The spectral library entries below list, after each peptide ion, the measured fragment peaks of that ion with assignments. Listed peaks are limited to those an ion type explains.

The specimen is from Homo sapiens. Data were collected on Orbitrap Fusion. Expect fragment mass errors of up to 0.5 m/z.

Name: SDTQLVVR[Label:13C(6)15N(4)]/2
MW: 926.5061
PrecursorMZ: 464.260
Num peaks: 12
175.06 31 a2
185.17 75 y1
203.08 32 b2
284.21 34 y2
286.16 16 b3-H2O
383.26 61 y3
414.22 12 b4-H2O
496.35 100 y4
497.28 25 y4 isotope
624.38 47 y5
625.33 17 y5 isotope
725.47 41 y6
Confidence in the match: 0.99